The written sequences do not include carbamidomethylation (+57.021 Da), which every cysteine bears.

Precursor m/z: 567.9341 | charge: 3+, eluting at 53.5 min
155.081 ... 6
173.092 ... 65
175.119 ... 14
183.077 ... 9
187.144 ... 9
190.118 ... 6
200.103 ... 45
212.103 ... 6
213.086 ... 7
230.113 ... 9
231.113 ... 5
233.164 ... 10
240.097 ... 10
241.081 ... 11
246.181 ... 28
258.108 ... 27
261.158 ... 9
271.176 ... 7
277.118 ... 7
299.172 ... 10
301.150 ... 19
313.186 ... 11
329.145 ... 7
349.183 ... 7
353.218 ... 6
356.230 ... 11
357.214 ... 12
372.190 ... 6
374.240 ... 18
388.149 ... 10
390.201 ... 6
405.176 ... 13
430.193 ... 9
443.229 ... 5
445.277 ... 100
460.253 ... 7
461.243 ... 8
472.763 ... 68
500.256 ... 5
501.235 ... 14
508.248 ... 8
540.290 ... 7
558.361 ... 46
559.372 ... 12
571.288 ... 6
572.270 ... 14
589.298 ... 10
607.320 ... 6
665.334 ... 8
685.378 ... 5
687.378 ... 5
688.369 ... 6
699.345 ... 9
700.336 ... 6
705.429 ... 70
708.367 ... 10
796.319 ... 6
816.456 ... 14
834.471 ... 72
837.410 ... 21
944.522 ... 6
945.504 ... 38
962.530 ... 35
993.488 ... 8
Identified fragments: [(175.119, "y1+ +R"), (665.334, "y6+"), (405.176, "b3+ +KM[Oxidation]E"), (796.319, "b6+ +DEF"), (388.149, "b3-NH3+")]
Putative peptide: KM[Oxidation]EDEFVAAGYGVNR
ID confidence: 90%
Modifications: oxidation on M2
Theoretical neutral mass: 1700.7828 Da
Mass error: -1.4 ppm
Intensity explained: 5%
Source protein: ABC-type tungstate transport system, permease component (Rmet_0895, Q1LPZ5)
Position in protein: 97-111
Neutral mass: 1700.780 Da
Another precursor seems to contribute: TAQEFIAQVK (2+, m/z 567.81): b2+ 173.092, y2+ 246.181, b3+ 301.150, y3+ 374.240, b4+ 430.193, y4+ 445.277, y5+ 558.361, y6+ 705.429, y7+ 834.471, y8+ 962.530

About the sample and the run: Biological source: Cupriavidus metallidurans CH34. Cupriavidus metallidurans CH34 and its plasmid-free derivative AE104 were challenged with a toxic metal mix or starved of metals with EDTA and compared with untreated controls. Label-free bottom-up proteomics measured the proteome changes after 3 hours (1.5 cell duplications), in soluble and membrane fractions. Sample conditions: medium: Tris-buffered mineral salt medium with sodium gluconate. The protein sample was treated with trypsin for digestion. Acquisition details: instrument Orbitrap Exploris 480, fragmentation HCD.